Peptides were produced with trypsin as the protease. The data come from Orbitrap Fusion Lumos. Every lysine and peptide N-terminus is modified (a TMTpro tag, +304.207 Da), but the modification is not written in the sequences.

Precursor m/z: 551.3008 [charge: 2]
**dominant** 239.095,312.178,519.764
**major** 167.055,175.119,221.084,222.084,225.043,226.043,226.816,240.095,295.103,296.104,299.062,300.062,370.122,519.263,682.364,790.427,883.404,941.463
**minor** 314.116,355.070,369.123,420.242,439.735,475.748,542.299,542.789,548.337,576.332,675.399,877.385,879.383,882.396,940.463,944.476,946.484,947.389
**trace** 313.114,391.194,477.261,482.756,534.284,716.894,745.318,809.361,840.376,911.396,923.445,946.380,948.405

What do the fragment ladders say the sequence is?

Precursor neutral mass is 1100.587 Da (m/z 551.3008, charge state 2+).

y series from the C-terminal end, starting value H2O + H+ (19.018):
y1 175.119: +156.101 = R
y2 312.178: +137.059 = H
y? 682.364: +370.186 = a stretch that the mass alone does not identify
From the final y ion to the whole peptide (MH+): 419.23 = D with the terminal +304.21

b series, reading in from the N-terminus, initial value a proton (1.007):
b1 420.242: +419.235 = D with the terminal +304.21
b2 477.261: +57.019 = G
b3 576.332: +99.071 = V
b4 675.399: +99.067 = V
b5 790.427: +115.028 = D
The gap from the last b ion to the whole peptide (MH+, less water) is 293.16, which corresponds to possibly H + R

matched_peptide = DGVVDHR; calculated_mass = 1100.590 Da.

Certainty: almost certain
Peak assignments: 175.119 is y1+ | 312.178 is y2+ | 420.242 is b1+ | 477.261 is b2+ | 542.299 is parent-H2O++ | 542.789 is parent-NH3++ | 548.337 is a3+ | 576.332 is b3+ | 675.399 is b4+ | 682.364 is y6+ | 790.427 is b5+